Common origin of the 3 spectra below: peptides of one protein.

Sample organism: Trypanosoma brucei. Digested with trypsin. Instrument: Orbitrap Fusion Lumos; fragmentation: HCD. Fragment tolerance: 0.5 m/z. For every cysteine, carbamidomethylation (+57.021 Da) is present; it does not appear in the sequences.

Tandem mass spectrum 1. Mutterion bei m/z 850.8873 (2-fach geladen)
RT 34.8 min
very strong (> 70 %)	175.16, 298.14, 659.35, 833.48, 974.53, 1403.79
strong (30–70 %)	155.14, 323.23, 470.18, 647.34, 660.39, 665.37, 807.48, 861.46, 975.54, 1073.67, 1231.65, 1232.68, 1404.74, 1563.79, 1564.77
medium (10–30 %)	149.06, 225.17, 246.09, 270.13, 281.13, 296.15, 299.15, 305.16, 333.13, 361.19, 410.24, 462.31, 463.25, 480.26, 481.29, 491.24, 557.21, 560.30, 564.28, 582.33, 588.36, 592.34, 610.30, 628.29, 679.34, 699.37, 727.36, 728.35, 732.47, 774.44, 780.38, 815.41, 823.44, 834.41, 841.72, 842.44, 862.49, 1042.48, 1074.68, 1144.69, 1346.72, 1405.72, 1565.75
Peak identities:
175.16	y1
361.19	y3
588.36	y6
659.35	y7
774.44	y8
861.46	y9
974.53	y10
1073.67	y11
1144.69	y12
1231.65	y13
1346.72	y14
1403.79	y15
1563.79	y16
298.14	b2
470.18	b4
557.21	b5
628.29	b6
727.36	b7
1042.48	b10
281.13	b2-17
610.30	b6-18
270.13	a2
699.37	a7
660.39	y7 M+1
728.35	b7 M+1
862.49	y9 M+1
975.54	y10 M+1
1074.68	y11 M+1
1232.68	y13 M+1
1404.74	y15 M+1
1564.77	y16 M+1
Rank 1: HCGDSAVLSDAGAVADR
Conf.: 0.99

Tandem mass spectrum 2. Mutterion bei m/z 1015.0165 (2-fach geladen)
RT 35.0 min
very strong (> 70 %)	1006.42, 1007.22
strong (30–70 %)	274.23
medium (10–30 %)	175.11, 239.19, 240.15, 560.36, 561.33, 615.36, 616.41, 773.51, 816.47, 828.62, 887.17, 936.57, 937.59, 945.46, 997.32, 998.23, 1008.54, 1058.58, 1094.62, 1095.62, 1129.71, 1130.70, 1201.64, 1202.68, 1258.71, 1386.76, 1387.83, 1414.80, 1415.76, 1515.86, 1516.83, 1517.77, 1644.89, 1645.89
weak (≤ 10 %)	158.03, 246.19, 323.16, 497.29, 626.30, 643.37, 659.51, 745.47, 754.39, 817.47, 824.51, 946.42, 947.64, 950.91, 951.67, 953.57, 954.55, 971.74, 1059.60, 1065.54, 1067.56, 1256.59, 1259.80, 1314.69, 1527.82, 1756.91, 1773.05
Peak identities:
175.11	y1
616.41	y5
745.47	y6
816.47	y7
945.46	y8
1058.58	y9
1129.71	y10
1258.71	y11
1386.76	y12
1515.86	y13
1644.89	y14
1773.05	y15
887.17	y15^2
950.91	y16^2
643.37	b5
971.74	b8
158.03	y1-17
239.19	b2-18
240.15	b2-17
497.29	b4-17
626.30	b5-17
754.39	b6-17
953.57	b8-18
954.55	b8-17
1067.56	b9-17
615.36	a5
1006.42	prec-18^2
817.47	y7 M+1
946.42	y8 M+1
1059.60	y9 M+1
1130.70	y10 M+1
1259.80	y11 M+1
1387.83	y12 M+1
1516.83	y13 M+1
1645.89	y14 M+1
Rank 1: QKKEEQEALEAEAELQR
Conf.: 0.99

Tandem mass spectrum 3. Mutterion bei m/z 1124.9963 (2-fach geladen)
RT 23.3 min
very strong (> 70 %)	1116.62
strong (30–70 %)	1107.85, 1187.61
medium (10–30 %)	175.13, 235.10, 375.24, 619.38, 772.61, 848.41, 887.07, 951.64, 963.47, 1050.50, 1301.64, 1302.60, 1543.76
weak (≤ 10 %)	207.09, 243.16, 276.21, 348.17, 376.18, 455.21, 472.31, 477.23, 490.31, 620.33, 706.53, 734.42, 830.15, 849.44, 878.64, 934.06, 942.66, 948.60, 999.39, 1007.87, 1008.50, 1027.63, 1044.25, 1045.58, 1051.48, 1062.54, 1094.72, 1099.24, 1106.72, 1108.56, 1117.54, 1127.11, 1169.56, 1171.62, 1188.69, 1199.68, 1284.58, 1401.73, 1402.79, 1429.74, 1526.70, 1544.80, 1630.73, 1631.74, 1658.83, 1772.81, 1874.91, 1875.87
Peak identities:
175.13	y1
276.21	y2
375.24	y3
490.31	y4
619.38	y5
734.42	y6
848.41	y7
963.47	y8
1050.50	y9
1187.61	y10
1301.64	y11
1429.74	y12
1543.76	y13
772.61	y13^2
1658.83	y14
830.15	y14^2
1772.81	y15
887.07	y15^2
951.64	y16^2
1007.87	y17^2
235.10	b2
348.17	b3
477.23	b4
948.60	b8
1062.54	b9
1199.68	b10
1401.73	b12
1630.73	b14
1874.91	b16
472.31	y4-18
1169.56	y10-18
1284.58	y11-17
1526.70	y13-17
942.66	y16-18^2
1045.58	b9-17
207.09	a2
1171.62	a10
376.18	y3 M+1
620.33	y5 M+1
849.44	y7 M+1
1051.48	y9 M+1
1188.69	y10 M+1
1302.60	y11 M+1
1402.79	b12 M+1
1544.80	y13 M+1
1631.74	b14 M+1
1875.87	b16 M+1
Rank 1: YAIENDNKNHSDNDEDVTR
Conf.: 0.99

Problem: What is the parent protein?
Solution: Uncharacterized protein (Tb10.26.0630, Q389K6).

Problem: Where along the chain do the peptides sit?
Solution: YAIENDNKNHSDNDEDVTR (153-171), HCGDSAVLSDAGAVADR (223-239), QKKEEQEALEAEAELQR (913-929).

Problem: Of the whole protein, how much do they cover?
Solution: 53 of the 1386 residues, or 4%.